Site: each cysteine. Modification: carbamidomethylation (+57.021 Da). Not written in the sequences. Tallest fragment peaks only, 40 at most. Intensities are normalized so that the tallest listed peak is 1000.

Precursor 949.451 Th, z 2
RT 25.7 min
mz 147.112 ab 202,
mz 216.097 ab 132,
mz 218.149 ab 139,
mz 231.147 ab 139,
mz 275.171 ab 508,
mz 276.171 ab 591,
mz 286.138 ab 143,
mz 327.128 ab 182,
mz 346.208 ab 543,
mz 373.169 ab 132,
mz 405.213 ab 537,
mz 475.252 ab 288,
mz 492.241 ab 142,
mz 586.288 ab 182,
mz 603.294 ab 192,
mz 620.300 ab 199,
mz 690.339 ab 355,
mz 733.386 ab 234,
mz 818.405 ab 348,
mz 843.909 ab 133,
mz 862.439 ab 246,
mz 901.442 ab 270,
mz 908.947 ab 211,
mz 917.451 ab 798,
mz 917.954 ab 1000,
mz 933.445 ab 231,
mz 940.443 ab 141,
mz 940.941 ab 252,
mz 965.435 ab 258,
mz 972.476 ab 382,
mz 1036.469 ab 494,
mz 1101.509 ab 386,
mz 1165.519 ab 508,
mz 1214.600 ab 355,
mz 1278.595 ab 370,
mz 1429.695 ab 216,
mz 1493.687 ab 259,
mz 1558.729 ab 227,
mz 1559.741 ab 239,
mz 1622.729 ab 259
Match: FKESQLEAM[+15.9949]QSQEAGAK
How sure: very high
Competing matches: nothing close
Calculated mass: 1896.8887 Da
Share of listed intensity explained: 87%
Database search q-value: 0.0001
What each peak is: 147.112: y1, 216.097: SQ internal, 218.149: y2, 275.171: y3, 276.171: b2, 346.208: y4, 405.213: b3, 475.252: y5, 492.241: b4, 586.288: y6-NH3, 620.300: b5, 690.339: y7, 733.386: b6, 818.405: y8, 862.439: b7, 917.451: precursor-CH4SO++, 917.954: precursor-CH4SO++ 13C, 940.443: precursor-H2O++, 940.941: precursor-NH3++, 965.435: y9, 972.476: y10-CH4SO, 1036.469: y10, 1101.509: y11-CH4SO, 1165.519: y11, 1214.600: y12-CH4SO, 1278.595: y12, 1429.695: y14-CH4SO, 1493.687: y14, 1558.729: y15-CH4SO, 1559.741: y15-CH4SO 13C, 1622.729: y15

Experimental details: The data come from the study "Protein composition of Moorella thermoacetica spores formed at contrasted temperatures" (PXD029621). Origin (species): Moorella thermoacetica ATCC 39073. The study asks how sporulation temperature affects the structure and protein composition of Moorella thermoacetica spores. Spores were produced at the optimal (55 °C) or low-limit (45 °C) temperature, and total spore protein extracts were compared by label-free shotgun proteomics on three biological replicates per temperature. Spores lysed by bead beating, proteins given a short SDS-PAGE migration and in-gel trypsin digestion; nanoLC C18 75-min gradient on a Q Exactive Plus, data-dependent HCD, label-free spectral counting. Conditions of this sample: strain: ATCC 39073; material: spores; treatment: sporulation at 55 °C; medium: meat liver agar; extract: total spore protein extract. The peptides result from digestion with trypsin. The instrument in this experiment was Exactive Plus; ions were fragmented by HCD.